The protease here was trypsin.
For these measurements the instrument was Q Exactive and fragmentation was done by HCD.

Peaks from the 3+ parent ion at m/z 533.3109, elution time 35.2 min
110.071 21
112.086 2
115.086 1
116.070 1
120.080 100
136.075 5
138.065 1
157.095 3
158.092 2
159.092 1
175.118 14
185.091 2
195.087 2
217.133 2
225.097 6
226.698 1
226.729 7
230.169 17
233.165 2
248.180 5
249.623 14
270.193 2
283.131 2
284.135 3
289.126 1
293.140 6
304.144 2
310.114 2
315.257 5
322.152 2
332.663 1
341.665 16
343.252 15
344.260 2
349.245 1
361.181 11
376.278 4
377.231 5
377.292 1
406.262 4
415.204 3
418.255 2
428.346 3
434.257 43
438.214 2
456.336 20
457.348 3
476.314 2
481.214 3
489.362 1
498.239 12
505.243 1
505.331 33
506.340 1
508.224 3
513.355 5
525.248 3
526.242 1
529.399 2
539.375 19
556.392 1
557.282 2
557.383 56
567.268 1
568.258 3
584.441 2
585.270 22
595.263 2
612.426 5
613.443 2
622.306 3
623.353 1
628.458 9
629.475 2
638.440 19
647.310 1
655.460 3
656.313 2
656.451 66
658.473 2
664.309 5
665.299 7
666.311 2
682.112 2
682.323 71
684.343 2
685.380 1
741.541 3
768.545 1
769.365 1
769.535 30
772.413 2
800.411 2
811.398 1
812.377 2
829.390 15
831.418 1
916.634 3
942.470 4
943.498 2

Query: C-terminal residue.
Arginine (R).

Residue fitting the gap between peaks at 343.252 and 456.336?
Between the peaks lies a gap of 113.084, matching leucine or isoleucine (L/I), for which the residue mass is 113.084.

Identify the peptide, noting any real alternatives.
#1 [+229.1629]-LITVLFPSHGER (confidence 99%)

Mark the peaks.
110.071 -> imm. H | 112.086 -> imm. R-NH3 | 120.080 -> imm. F | 157.095 -> int PS-CO | 158.092 -> y_1-NH3 | 175.118 -> y_1 | 185.091 -> int PS | 195.087 -> int HG | 225.097 -> int SH | 230.169 -> tag ion | 249.623 -> y_4++ | 284.135 -> y_5-H2O++ | 293.140 -> y_5++ | 304.144 -> int PSH-H2O | 315.257 -> a_1 | 322.152 -> int PSH | 332.663 -> y_6-H2O++ | 341.665 -> y_6++ | 343.252 -> b_1 | 344.260 -> b_1 isotope | 361.181 -> y_3 | 456.336 -> b_2 | 457.348 -> b_2 isotope | 481.214 -> y_4-NH3 | 498.239 -> y_4 | 539.375 -> b_3-H2O | 557.383 -> b_3 | 585.270 -> y_5 | 628.458 -> a_4 | 638.440 -> b_4-H2O | 656.451 -> b_4 | 664.309 -> y_6-H2O | 665.299 -> y_6-NH3 | 666.311 -> y_6-NH3 isotope | 682.323 -> y_6 | 741.541 -> a_5 | 769.535 -> b_5 | 829.390 -> y_7 | 942.470 -> y_8

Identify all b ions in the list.
b1, b2, b3, b4 and b5.

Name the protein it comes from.
S-sulfo-L-cysteine synthase (O-acetyl-L-serine-dependent), chloroplastic (CS26, O22682), residues 374 to 385.

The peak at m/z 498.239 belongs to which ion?
The ion y_4 accounts for m/z 498.239: the last 4 residues (HGER), charge 1+.

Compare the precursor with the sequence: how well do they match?
Theoretical m/z = 533.3136, thus error = -5.1 ppm.